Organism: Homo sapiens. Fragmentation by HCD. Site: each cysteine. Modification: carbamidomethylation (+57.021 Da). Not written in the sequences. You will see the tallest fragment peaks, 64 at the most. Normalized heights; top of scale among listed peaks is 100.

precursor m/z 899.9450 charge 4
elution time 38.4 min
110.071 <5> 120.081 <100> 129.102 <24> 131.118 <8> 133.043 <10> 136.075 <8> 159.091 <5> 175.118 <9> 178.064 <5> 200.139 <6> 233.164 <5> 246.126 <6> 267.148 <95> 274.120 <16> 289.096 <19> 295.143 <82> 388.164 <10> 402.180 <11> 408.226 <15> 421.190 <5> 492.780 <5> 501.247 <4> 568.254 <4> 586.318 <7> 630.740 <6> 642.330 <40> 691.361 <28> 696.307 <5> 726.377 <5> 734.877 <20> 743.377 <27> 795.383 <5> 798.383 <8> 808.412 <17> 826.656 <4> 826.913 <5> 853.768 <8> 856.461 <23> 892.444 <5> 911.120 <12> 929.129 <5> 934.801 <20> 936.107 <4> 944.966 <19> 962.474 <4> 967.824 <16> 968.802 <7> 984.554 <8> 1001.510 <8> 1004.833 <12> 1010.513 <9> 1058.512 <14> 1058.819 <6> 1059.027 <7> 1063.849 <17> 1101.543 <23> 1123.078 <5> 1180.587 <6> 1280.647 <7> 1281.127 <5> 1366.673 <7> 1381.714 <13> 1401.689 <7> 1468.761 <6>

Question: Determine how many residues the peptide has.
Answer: 31 residues.

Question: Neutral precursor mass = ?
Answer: Neutral mass = 4 × (m/z − 1.00728) = 3595.751 Da.

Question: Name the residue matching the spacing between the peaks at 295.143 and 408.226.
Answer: The residue matching the gap of 113.083 is leucine or isoleucine (L/I), residue mass 113.084.

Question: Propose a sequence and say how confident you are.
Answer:
1. FFLCQVAGDAKDKDISWFSPNGEKLTPNQQR (very strong)

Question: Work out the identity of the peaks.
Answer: 175.118 (y1 +R); 642.330 (y5); 743.377 (y6 +T); 856.461 (y7 +L); 984.554 (y8 +K); 492.780 (y8++); 1381.714 (y12); 691.361 (y12++); 1468.761 (y13 +S); 734.877 (y13++); 808.412 (y14++ +F); 944.966 (y16++ +SW); 1001.510 (y17++ +I); 1059.027 (y18++ +D); 1123.078 (y19++ +K); 1180.587 (y20++ +D); 853.768 (y22+++ +AK); 911.120 (y24+++ +GD); 1401.689 (y25++ +A); 934.801 (y25+++); 967.824 (y26+++ +V); 1010.513 (y27+++ +Q); 1063.849 (y28+++ +C); 1101.543 (y29+++ +L); 295.143 (b2 +FF); 408.226 (b3 +L); 568.254 (b4 +C); 795.383 (b6 +QV); 798.383 (b14++); 892.444 (y15-H2O++); 267.148 (a2); 200.139 (int. AK); 246.126 (int. LC-CO); 274.120 (int. LC); 289.096 (int. CQ); 388.164 (int. CQV); 402.180 (int. LCQ); 421.190 (int. FLC); 501.247 (int. LCQV); 120.081 (immonium F); 133.043 (immonium C(cam)); 159.091 (immonium W)

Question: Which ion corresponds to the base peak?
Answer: What appears at m/z 120.081 is immonium F, namely the immonium ion of phenylalanine.

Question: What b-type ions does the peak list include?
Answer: b2, b3, b4, b6 and b14.

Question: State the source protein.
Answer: Neural cell adhesion molecule 1 (NCAM1, P13591), residues 38 to 68.

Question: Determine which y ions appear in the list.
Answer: y1, y5, y6, y7, y8, y12, y13, y14, y16, y17, y18, y19, y20, y22, y24, y25, y26, y27, y28 and y29.